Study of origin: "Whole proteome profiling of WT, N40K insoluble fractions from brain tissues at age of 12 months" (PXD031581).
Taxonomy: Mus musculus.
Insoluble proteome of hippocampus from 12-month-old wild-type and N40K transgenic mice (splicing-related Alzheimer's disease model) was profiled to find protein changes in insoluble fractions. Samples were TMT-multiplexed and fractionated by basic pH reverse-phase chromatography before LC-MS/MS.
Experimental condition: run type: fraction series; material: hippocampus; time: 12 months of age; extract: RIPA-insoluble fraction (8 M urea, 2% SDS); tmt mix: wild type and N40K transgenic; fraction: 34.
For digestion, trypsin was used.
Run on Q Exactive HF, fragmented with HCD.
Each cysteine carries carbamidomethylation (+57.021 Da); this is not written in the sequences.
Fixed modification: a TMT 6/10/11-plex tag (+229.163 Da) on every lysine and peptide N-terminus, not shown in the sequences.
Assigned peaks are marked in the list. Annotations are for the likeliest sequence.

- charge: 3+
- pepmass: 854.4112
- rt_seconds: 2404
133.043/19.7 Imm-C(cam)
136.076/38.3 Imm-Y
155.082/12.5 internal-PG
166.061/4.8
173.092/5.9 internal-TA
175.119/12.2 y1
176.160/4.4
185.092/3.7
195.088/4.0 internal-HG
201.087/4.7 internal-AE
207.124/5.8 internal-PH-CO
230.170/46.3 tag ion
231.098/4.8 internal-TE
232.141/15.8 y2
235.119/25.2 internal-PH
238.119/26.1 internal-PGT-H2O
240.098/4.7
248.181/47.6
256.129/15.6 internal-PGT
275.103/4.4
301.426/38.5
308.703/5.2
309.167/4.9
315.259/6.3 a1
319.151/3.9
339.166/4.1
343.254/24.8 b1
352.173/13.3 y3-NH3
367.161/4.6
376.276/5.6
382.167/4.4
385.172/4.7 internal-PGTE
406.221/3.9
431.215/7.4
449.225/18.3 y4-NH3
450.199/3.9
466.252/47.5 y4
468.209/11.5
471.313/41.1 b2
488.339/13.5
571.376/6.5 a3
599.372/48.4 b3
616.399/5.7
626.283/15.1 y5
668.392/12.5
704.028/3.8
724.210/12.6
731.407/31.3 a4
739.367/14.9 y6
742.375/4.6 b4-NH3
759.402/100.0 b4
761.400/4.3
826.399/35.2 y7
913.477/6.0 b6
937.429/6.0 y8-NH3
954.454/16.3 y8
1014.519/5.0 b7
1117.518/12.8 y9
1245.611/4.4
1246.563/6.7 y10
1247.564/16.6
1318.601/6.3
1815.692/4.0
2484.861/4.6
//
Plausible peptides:
#1 IQQCPGTETAEYQSLCPHGR - 99%
Mods: only the fixed ones
Chemical formula: C104[13C]4H170N31[15N]O36S2
Error: +4.5 ppm
Species: Mus musculus
Neutral mass: 2560.212 Da
Residues the ladder does not order: P5-G6, E8-A10, P17-H18